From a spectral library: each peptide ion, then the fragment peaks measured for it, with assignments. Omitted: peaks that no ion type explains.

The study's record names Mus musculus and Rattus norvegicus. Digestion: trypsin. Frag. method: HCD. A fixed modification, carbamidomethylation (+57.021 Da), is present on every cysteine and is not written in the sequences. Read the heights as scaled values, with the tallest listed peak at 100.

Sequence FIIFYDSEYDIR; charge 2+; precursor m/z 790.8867
120.08 | 51 <F immonium>
136.08 | 17 <Y immonium>
175.12 | 19 <y1>
233.16 | 100 <a2>
261.16 | 80 <b2>
288.20 | 51 <y2>
374.24 | 14 <b3>
566.29 | 9 <y4>
782.36 | 21 <y6>
897.39 | 22 <y7>
1060.46 | 35 <y8>
1207.52 | 38 <y9>
1320.61 | 22 <y10>
Est. probability: 0.99

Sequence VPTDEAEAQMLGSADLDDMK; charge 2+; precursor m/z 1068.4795
129.10 | 28 <y1-H2O>
147.11 | 26 <y1>
169.13 | 26 <a2>
197.13 | 25 <b2>
199.11 | 20 <int PT>
278.15 | 51 <y2>
314.13 | 42 <int PTD>
393.18 | 22 <y3>
413.20 | 25 <b4>
443.18 | 46 <int PTDE>
508.21 | 26 <y4>
514.21 | 41 <int PTDEA>
542.24 | 23 <b5>
613.28 | 18 <b6>
621.29 | 40 <y5>
643.26 | 34 <int PTDEAE>
736.32 | 22 <y6>
742.32 | 25 <b7>
894.38 | 20 <y8>
941.42 | 21 <b9>
951.40 | 100 <y9>
1064.50 | 58 <y10>
1072.46 | 15 <b10>
1195.53 | 59 <y11>
1306.56 | 16 <y12-NH3>
1307.57 | 18 <y12-NH3+i>
1394.63 | 33 <y13>
1395.64 | 33 <y13+i>
Est. probability: 0.99

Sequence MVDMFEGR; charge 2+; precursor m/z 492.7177
104.05 | 19 <M immonium>
120.08 | 24 <F immonium>
158.09 | 10 <y1-NH3>
175.12 | 100 <y1>
203.12 | 40 <a2>
231.11 | 5 <b2>
232.14 | 8 <y2>
318.15 | 15 <a3>
508.24 | 7 <y4>
639.29 | 15 <y5>
754.32 | 37 <y6>
853.38 | 8 <y7>
Est. probability: 0.99